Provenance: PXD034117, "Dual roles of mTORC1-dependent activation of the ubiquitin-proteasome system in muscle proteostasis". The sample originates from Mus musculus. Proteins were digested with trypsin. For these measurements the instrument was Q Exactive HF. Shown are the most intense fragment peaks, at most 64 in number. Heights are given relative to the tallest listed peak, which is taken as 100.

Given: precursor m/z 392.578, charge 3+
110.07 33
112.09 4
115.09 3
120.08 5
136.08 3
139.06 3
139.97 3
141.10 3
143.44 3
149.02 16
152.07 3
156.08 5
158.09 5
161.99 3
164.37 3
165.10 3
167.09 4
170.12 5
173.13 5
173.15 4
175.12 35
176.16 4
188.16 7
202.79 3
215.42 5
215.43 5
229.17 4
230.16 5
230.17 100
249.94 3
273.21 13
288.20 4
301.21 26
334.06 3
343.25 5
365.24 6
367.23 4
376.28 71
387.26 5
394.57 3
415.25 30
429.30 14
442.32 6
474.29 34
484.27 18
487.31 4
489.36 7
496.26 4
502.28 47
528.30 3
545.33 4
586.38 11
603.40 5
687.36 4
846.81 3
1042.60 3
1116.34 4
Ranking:
1. (+229.16)-ANSANLK(+229.16) | firm
Modifications: a TMT 6/10/11-plex tag on the N-terminus and a TMT 6/10/11-plex tag on K7; Monoisotopic mass: 1174.7076 Da; Share of listed intensity explained: 59%; Precursor neutral mass: 1174.712 Da; Residues whose order the peaks leave open: none
Annotated peaks:
* 230.17 = whole tag
* 273.21 = a1
* 301.21 = b1
* 376.28 = y1
* 387.26 = a2
* 415.25 = b2
* 474.29 = a3
* 484.27 = b3-H2O
* 489.36 = y2
* 502.28 = b3
* 586.38 = y3-NH3
* 603.40 = y3
* 687.36 = b5